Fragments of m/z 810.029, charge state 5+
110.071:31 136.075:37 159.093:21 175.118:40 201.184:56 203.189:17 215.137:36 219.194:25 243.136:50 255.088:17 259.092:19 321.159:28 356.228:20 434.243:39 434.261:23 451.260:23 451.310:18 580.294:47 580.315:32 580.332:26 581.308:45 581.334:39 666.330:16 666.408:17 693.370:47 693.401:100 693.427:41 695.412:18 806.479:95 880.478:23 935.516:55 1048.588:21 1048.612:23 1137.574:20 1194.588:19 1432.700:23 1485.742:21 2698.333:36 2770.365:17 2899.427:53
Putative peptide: (itraq8)-EFLWQEGHTAFATK(itraq8)EEADAEVLEILELYR [0.99]
PTMs: an iTRAQ 8-plex tag on the N-terminus and an iTRAQ 8-plex tag on K14 | Elemental formula: C171[13C]14H281N43[15N]2O56
Peak identities:
110.071 31 immonium H
136.075 37 immonium Y
159.093 21 immonium W
175.118 40 y1
201.184 56 none
203.189 17 none
215.137 36 none
219.194 25 none
243.136 50 none
255.088 17 none
259.092 19 internal EE
321.159 28 y2-NH3
356.228 20 none
434.243 39 y3-NH3
434.261 23 b1
451.260 23 y3
451.310 18 none
580.294 47 none
580.315 32 y4
580.332 26 none
581.308 45 none
581.334 39 b2
666.330 16 b8^2+
666.408 17 a3
693.370 47 none
693.401 100 y5
693.427 41 none
695.412 18 none
806.479 95 y6
880.478 23 b4
935.516 55 y7
1048.588 21 none
1048.612 23 y8
1137.574 20 b6
1194.588 19 b7
1432.700 23 b9
1485.742 21 b10-H2O
2698.333 36 none
2770.365 17 b19
2899.427 53 b20

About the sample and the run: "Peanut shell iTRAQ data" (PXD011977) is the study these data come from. The sample was sourced from Arachis hypogaea. The sample: run type: fraction series; material: shell; extract: high-pH reversed-phase peptide fraction; itraq channels: mixed treatment conditions. The proteins underwent trypsin digestion. The instrument in this experiment was TripleTOF 5600.